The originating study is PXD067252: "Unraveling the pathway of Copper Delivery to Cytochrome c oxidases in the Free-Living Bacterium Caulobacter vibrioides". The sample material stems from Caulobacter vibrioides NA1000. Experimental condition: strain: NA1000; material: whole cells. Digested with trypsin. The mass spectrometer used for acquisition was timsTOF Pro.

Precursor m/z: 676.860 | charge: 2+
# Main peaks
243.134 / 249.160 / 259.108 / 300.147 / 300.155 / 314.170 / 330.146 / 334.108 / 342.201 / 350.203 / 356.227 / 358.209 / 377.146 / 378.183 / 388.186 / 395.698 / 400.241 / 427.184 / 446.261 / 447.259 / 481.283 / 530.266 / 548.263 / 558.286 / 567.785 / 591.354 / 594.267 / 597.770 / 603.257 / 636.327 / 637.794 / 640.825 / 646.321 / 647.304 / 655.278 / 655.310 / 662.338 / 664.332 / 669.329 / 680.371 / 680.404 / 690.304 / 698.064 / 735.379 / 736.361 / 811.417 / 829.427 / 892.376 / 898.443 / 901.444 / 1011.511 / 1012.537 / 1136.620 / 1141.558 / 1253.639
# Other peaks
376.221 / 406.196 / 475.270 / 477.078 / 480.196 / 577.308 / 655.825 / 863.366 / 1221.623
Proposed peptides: {"VLELYASMDALK": "99%"}
PTMs: none; Chemical formula: C61H101N13O19S; Bonds covered: 7 of 11; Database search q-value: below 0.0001; From protein: ABM family monooxygenase (CCNA_02216, A0A0H3CA45); Location: 53-64; Species: Caulobacter vibrioides
Peak assignments:
300.155  int DAL
334.108  int SMD
342.201  b3
388.186  int ELY-H2O
406.196  int ELY
446.261  y4
577.308  y5
646.321  y6-H2O
647.304  y6-NH3
664.332  y6
735.379  y7
898.443  y8
1011.511  y9
1253.639  y11